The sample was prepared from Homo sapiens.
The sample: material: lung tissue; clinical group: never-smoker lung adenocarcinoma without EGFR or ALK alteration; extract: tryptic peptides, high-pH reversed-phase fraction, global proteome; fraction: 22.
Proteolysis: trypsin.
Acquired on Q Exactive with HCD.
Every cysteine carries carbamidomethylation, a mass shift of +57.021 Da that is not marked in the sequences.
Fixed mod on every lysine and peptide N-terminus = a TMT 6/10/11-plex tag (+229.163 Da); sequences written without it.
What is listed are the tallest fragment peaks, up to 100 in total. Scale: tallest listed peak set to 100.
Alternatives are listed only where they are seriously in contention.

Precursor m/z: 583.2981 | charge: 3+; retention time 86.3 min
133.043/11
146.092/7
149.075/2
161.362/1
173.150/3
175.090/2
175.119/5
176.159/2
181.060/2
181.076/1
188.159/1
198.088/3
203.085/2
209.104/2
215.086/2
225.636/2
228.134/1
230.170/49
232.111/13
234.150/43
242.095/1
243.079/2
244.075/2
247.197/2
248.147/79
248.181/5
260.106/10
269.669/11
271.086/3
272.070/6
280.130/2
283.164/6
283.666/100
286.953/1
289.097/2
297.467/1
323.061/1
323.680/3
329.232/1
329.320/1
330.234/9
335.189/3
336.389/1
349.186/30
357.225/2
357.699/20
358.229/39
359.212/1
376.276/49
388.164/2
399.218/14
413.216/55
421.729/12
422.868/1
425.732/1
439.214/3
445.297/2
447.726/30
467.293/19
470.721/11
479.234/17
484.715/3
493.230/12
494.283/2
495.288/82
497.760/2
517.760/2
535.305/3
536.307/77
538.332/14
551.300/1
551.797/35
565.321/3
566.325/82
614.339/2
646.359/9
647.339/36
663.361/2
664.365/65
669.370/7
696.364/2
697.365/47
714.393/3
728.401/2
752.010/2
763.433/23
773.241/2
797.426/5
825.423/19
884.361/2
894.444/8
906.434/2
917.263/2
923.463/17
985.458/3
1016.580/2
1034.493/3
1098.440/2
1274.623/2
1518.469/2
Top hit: QHAMQCVQCK [0.99]
Modifications: only the fixed ones | Formula: C66[13C]8H124N20[15N]2O20S3 | Precursor mass error: -0.5 ppm | Explained intensity: 75% | Cleavages seen: 9 of 9 | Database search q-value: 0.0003 | Protein's organism: Homo sapiens | Residues whose order the peaks leave open: none
Ion assignments:
283.666: b3(2+)
495.288: b2
566.325: b3
248.147: b2(2+)
536.307: y2
664.365: y3
413.216: b5(2+)
376.276: y1
230.170: cleaved tag
697.365: b4
358.229: b1
647.339: y3-NH3
349.186: b4(2+)
763.433: y4
467.293: a2
825.423: b5
923.463: y5
538.332: a3
232.111: internal MQ-CO
493.230: b6(2+)
133.043: C(cam) immonium
260.106: internal MQ
330.234: a1
669.370: a4
797.426: a5
1034.493: y6-NH3
484.715: b6-NH3(2+)
985.458: b6
906.434: y5-NH3
289.097: internal QC
388.164: internal QCV
203.085: internal AM
209.104: internal HA
175.090: internal AM-CO
228.134: internal VQ